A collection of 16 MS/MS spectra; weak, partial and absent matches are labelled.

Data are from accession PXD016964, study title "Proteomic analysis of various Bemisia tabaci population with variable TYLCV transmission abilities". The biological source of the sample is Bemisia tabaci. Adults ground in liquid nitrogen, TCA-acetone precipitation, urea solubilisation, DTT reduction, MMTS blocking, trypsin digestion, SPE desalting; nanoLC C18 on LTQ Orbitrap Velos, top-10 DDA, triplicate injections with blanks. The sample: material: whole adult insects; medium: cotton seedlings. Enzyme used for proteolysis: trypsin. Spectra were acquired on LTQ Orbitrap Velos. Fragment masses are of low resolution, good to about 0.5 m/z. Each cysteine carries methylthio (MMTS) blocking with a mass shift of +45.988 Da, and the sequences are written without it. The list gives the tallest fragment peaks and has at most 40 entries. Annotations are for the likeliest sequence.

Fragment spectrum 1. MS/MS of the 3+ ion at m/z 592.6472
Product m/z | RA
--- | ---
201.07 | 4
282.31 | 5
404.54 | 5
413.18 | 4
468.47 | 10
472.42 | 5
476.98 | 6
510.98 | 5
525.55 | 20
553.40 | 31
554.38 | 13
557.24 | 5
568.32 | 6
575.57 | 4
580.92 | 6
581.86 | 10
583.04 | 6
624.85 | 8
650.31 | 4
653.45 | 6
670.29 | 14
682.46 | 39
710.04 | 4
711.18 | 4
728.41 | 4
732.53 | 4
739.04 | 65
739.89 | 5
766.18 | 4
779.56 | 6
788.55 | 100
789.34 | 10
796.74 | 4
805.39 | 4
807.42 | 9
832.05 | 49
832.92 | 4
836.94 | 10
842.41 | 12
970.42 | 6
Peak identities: 788.55 (y14^2), 739.04 (y13^2), 832.05 (y15^2), 682.46 (y12^2), 624.85 (y11^2), 568.32 (y10^2), 510.98 (y9^2), 282.31 (b3-H2O), 201.07 (b2), 766.18 (b14^2), 413.18 (b4)
Peptide: ISVLDLDEGTTKEEVK
How sure: confident, 99%
Calculated monoisotopic mass: 1774.9200 Da; Precursor mass error: -0.1 ppm; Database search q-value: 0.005; Protein match: Nucleolin-like protein (BEMITA_LOCUS8247, A0A7S5LJW4); Measured neutral mass: 1774.920 Da

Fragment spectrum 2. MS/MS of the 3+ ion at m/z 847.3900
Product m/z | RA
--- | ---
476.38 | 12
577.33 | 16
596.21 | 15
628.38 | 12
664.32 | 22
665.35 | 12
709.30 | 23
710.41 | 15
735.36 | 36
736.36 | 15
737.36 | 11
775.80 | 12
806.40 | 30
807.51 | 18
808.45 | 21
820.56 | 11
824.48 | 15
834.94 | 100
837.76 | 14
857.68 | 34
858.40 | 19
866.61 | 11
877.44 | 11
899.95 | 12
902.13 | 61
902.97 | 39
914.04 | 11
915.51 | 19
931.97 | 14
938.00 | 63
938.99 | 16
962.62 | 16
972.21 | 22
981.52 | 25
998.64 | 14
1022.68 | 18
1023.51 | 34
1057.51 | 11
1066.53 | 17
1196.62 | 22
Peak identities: no ion series assigned
Peptide: no reliable match
Measured neutral mass: 2539.148 Da

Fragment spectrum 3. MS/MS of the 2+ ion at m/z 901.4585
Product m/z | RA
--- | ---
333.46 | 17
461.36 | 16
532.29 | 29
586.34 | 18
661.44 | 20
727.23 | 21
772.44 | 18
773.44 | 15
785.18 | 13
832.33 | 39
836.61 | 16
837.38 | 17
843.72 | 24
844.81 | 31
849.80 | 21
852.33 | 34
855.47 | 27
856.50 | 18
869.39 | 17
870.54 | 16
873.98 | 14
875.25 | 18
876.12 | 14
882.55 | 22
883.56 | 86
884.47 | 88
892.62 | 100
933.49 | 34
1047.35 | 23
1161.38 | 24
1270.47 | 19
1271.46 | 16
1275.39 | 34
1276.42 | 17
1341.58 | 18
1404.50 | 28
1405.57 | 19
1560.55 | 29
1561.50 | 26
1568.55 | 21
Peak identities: no ion series assigned
Peptide: unassigned
Measured neutral mass: 1800.902 Da

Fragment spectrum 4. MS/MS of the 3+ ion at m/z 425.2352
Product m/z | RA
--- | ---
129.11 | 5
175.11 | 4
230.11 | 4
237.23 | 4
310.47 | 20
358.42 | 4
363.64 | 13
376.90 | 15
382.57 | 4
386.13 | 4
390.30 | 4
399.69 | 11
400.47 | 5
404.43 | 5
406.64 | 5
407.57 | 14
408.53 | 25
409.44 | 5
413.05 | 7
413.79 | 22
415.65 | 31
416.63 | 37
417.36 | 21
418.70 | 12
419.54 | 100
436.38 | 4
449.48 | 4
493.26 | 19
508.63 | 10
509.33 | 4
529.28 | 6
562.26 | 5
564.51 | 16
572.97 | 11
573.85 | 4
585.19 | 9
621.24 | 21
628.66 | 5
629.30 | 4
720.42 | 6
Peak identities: 419.54 (precursor-H2O^3), 564.51 (b9^2 or y9-H2O^2), 363.64 (y6^2), 508.63 (y8^2), 529.28 (y4), 129.11 (y1-H2O), 629.30 (b5-NH3), 230.11 (a2)
Peptide: QEYKPVERPK
How sure: probable, 90%
Calculated monoisotopic mass: 1272.6826 Da; Precursor mass error: +0.9 ppm; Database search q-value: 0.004; Protein match: Titin (BEMITA_LOCUS10441, A0A9P0CAV9); Measured neutral mass: 1272.684 Da

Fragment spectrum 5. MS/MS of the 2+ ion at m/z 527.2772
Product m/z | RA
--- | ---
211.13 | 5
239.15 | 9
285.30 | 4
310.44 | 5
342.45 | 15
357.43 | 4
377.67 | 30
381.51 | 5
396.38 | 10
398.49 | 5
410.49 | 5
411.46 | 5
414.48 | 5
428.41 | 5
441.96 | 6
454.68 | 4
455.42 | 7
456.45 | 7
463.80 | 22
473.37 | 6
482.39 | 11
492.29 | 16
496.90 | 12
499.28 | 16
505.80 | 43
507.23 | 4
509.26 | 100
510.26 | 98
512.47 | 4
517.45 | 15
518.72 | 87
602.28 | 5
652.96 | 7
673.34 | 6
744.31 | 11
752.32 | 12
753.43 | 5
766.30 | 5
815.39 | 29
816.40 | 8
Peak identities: no ion series assigned
Peptide: no confident match
Measured neutral mass: 1052.540 Da

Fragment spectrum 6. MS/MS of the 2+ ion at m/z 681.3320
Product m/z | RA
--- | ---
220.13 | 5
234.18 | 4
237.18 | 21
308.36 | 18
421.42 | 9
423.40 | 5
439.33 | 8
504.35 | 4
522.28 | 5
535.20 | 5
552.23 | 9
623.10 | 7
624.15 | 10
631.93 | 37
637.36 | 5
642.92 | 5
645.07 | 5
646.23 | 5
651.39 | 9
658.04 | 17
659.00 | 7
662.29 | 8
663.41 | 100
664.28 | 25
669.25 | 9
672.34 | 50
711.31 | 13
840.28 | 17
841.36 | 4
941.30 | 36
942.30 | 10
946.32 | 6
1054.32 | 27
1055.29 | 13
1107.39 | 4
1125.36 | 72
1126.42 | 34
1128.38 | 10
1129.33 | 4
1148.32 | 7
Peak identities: no ion series assigned
Peptide: none found
Measured neutral mass: 1360.649 Da

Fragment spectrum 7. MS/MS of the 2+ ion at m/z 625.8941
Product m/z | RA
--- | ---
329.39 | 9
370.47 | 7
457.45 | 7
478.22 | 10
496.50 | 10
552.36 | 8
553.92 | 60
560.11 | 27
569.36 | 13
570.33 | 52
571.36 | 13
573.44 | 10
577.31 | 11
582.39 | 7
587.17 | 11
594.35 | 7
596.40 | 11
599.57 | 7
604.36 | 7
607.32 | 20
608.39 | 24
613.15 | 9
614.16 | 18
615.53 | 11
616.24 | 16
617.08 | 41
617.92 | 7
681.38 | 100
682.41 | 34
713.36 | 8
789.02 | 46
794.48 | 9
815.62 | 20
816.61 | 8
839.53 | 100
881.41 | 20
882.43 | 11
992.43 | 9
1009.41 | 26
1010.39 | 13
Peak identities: 681.38 (y7), 570.33 (b5), 617.08 (precursor-H2O^2), 682.41 (y7 13C), 1009.41 (y10), 881.41 (y9), 1010.39 (y10 13C), 571.36 (b5 13C), 569.36 (y11^2), 882.43 (y9 13C), 992.43 (y10-NH3), 794.48 (y8), 552.36 (b5-H2O), 457.45 (b4)
Peptide: LKQSLPPGLAVK
How sure: probable, 90%
Calculated monoisotopic mass: 1249.7758 Da; Precursor mass error: -1.7 ppm; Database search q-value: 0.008; Protein match: Large ribosomal subunit protein eL38 (BEMITA_LOCUS3686, A0A9P0A525); Measured neutral mass: 1249.774 Da

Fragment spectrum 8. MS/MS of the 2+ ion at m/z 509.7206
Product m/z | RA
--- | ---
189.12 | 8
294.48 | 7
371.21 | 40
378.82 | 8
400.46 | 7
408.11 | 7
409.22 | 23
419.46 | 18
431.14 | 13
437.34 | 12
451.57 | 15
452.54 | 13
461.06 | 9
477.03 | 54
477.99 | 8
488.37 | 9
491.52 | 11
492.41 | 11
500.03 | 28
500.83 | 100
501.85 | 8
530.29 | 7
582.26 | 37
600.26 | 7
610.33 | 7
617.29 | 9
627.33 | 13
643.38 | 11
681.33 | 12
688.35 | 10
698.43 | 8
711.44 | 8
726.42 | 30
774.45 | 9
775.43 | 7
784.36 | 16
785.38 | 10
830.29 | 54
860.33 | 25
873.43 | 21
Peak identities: 500.83 (precursor-H2O^2), 830.29 (y8), 582.26 (y6), 409.22 (a4), 437.34 (b4), 681.33 (y7), 189.12 (b2), 600.26 (b5)
Peptide: STCVYGGASK
How sure: probable, 90%
Calculated monoisotopic mass: 1017.4260 Da; Precursor mass error: +0.7 ppm; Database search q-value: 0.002; Protein match: RNA helicase (BEMITA_LOCUS7663, A0A9P0G562); Measured neutral mass: 1017.427 Da

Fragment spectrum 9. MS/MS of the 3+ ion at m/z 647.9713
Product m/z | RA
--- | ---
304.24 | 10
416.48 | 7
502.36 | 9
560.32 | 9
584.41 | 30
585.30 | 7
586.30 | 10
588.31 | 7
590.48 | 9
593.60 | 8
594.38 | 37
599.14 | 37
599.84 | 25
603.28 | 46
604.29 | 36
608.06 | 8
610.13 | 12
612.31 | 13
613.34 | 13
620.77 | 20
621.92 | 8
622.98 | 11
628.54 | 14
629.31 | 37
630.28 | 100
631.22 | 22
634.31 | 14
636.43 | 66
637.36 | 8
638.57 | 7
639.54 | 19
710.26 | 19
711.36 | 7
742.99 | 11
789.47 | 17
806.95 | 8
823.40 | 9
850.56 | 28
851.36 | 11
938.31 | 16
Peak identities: 599.14 (b17^3), 850.56 (y16^2), 620.77 (y12^2), 710.26 (y7), 938.31 (y9), 610.13 (y17^3), 622.98 (y6), 742.99 (y14^2), 823.40 (y8), 560.32 (b10^2), 806.95 (y15^2), 711.36 (y7 13C)
Peptide: NQSKEDSSKDLSSSQSSK
How sure: confident, 99%
Calculated monoisotopic mass: 1940.8923 Da; Precursor mass error: -0.1 ppm; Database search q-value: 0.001; Protein match: AAA+ ATPase domain-containing protein (BEMITA_LOCUS60, A0AAI8UV36); Measured neutral mass: 1940.892 Da

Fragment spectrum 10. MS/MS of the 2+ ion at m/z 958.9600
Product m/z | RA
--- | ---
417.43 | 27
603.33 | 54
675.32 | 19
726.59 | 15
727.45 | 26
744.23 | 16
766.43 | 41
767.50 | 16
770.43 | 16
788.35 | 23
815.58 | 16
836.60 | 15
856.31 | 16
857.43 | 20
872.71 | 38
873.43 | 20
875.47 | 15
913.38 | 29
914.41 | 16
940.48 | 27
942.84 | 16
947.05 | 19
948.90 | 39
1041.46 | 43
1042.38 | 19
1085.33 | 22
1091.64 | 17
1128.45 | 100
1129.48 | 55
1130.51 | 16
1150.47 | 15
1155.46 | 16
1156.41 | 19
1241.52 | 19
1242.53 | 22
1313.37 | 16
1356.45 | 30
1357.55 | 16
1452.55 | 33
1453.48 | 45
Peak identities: no ion series assigned
Peptide: no reliable match
Measured neutral mass: 1915.905 Da

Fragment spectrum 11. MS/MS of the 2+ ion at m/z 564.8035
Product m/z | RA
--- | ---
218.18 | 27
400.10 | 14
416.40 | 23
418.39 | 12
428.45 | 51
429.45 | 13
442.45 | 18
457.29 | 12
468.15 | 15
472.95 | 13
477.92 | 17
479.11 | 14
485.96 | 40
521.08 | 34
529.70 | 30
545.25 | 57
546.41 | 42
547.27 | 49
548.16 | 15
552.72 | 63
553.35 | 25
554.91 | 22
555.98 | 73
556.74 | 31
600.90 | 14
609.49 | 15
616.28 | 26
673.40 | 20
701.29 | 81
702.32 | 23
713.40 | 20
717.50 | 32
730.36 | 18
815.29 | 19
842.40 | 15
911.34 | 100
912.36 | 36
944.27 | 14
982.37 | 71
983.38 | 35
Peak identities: 911.34 (b8), 701.29 (b6), 555.98 (precursor-H2O^2), 982.37 (b9), 428.45 (y4), 485.96 (y8^2), 912.36 (b8 13C), 983.38 (b9 13C), 218.18 (y2), 702.32 (b6 13C), 713.40 (y6), 842.40 (y7), 429.45 (y4 13C)
Peptide: SAQEREPIAK
How sure: confident, 99%
Calculated monoisotopic mass: 1127.5935 Da; Precursor mass error: -0.9 ppm; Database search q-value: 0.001; Protein match: Calponin-homology (CH) domain-containing protein (BEMITA_LOCUS11380, A0A9P0CGX5); Measured neutral mass: 1127.592 Da

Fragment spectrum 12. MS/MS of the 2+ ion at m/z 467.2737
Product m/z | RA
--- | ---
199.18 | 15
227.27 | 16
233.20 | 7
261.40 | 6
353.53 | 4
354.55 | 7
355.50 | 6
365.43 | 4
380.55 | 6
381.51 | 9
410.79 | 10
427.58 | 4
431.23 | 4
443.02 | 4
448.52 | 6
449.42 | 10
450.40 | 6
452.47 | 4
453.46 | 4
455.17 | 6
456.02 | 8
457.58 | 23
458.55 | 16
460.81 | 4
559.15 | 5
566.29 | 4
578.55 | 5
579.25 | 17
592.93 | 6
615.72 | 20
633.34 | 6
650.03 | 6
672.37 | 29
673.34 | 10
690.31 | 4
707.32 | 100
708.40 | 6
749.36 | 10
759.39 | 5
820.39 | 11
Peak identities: 707.32 (y6), 579.25 (y5), 227.27 (b2), 199.18 (a2), 820.39 (y7), 410.79 (y7^2), 708.40 (y6 13C), 759.39 (a7), 690.31 (y6-NH3)
Peptide: ILQDVFAK
How sure: likely, 70%
Measured neutral mass: 932.533 Da

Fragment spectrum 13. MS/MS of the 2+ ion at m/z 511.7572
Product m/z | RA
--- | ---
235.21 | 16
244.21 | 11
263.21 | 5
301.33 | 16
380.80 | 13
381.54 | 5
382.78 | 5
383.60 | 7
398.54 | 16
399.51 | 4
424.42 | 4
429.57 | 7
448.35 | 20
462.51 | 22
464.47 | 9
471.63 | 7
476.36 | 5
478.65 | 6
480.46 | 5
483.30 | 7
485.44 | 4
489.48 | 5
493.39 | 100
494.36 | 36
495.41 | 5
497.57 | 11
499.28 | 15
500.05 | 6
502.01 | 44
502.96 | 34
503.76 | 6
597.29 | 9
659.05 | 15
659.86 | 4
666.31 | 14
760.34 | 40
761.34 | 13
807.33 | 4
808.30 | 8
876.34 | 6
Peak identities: 760.34 (y6), 462.51 (y7^2), 235.21 (a2), 761.34 (y6 13C), 380.80 (y6^2), 597.29 (y5), 483.30 (y4), 876.34 (b7), 263.21 (b2)
Peptide: VYYNQAHK
How sure: probable, 90%
Calculated monoisotopic mass: 1021.4981 Da; Precursor mass error: +1.7 ppm; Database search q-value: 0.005; Protein match: Transmembrane protein 214-A (BEMITA_LOCUS13050, A0A9P0AM84); Measured neutral mass: 1021.500 Da

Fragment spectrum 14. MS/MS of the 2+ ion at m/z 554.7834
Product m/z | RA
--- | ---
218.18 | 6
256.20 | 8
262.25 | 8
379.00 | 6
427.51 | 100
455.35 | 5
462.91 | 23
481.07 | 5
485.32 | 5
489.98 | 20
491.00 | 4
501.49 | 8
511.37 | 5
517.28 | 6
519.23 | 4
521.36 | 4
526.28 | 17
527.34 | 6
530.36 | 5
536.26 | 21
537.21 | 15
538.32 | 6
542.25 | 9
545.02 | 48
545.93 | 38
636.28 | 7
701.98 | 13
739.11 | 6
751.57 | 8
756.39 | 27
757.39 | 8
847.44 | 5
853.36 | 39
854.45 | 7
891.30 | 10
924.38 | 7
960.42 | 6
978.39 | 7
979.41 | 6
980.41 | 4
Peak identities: 427.51 (y9^2), 853.36 (y9), 756.39 (y8), 462.91 (y10^2), 891.30 (b10), 256.20 (b3), 757.39 (y8 13C), 854.45 (y9 13C), 924.38 (y10), 218.18 (y2), 517.28 (y5), 511.37 (y11^2)
Peptide: SPAPPAAPSDAK
How sure: probable, 85%
Calculated monoisotopic mass: 1107.5560 Da; Precursor mass error: -3.4 ppm; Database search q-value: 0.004; Protein match: Alpha-taxilin (BEMITA_LOCUS9679, A0A9P0C5W7); Measured neutral mass: 1107.552 Da

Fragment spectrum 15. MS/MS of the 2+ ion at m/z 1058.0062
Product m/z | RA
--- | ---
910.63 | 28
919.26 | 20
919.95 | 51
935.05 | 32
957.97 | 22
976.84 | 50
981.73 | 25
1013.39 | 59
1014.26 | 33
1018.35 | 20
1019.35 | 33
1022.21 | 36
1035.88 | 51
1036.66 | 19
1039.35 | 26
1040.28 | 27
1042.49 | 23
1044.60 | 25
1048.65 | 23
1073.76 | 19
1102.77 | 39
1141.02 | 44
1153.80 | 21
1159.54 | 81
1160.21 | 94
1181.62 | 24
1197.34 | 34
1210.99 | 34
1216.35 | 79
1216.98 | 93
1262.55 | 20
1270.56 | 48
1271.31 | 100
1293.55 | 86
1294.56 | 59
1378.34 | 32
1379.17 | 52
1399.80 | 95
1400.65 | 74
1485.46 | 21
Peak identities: no ion series assigned
Peptide: not identified
Measured neutral mass: 2113.998 Da

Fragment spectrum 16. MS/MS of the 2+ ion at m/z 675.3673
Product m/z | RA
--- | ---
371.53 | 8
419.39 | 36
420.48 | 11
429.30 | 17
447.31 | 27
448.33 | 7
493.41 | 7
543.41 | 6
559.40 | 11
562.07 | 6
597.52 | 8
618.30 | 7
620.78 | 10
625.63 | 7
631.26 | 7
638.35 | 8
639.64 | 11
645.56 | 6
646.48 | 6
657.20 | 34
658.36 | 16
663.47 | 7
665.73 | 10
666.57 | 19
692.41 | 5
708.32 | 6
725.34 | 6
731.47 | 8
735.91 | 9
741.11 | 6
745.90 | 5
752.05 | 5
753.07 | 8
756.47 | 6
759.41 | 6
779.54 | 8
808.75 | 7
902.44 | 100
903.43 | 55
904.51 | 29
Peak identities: no ion series assigned
Peptide: unknown
Measured neutral mass: 1348.720 Da